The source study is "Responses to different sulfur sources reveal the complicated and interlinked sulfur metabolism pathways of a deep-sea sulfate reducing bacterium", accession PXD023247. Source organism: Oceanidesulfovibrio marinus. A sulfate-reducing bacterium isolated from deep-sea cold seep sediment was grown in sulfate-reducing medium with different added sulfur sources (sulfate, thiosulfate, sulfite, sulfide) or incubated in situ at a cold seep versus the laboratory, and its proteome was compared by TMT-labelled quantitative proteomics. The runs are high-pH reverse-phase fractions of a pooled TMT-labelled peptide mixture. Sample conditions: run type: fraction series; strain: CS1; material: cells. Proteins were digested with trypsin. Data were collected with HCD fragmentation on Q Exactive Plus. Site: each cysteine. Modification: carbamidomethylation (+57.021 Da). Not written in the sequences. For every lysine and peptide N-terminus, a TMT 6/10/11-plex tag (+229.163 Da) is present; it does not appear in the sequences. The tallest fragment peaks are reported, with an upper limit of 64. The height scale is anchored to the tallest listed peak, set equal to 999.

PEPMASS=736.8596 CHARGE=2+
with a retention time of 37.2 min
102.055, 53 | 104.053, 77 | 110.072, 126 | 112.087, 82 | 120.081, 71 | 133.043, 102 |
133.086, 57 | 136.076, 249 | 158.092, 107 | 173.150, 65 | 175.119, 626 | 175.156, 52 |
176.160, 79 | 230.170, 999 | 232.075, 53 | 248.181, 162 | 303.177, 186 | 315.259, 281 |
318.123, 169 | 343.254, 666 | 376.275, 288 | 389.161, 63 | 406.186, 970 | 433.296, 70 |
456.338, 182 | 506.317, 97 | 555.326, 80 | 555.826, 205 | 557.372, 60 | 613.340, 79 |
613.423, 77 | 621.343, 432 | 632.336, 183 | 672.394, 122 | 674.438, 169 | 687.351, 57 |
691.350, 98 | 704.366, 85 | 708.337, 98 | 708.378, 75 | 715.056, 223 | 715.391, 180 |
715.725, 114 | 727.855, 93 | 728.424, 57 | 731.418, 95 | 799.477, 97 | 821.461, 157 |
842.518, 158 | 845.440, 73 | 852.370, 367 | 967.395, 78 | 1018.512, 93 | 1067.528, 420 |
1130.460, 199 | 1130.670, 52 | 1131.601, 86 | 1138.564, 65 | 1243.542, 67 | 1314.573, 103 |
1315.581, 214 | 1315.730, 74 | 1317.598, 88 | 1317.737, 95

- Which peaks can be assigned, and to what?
  m/z 175.119: y_1 +R
m/z 406.186: y_3 +AC
m/z 852.370: y_7
m/z 967.395: y_8 +D
m/z 1130.460: y_9 +Y
m/z 343.254: b_1 +L
m/z 506.317: b_2 +Y
m/z 621.343: b_3 +D
m/z 708.378: b_4 +S
m/z 821.461: b_5 +I
m/z 1067.528: b_7 +MD
m/z 1138.564: b_8 +A
m/z 158.092: y_1-NH3
m/z 318.123: y_2-NH3
m/z 389.161: y_3-NH3
m/z 315.259: a_1
m/z 727.855: prec-H2O++
m/z 232.075: internal-AC
m/z 104.053: Imm-M
m/z 112.087: Imm-R-NH3
m/z 133.043: Imm-C(cam)
m/z 136.076: Imm-Y
m/z 230.170: whole tag

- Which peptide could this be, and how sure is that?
  1. LYDSIMDACR, 99%
Probably co-isolated: LITAVDVTEQR, charge 2, m/z 737.43; its peaks: y_2 303.177, b_2 456.338, y_5 632.336, b_6 842.518, y_9 1018.512, y_10 1131.601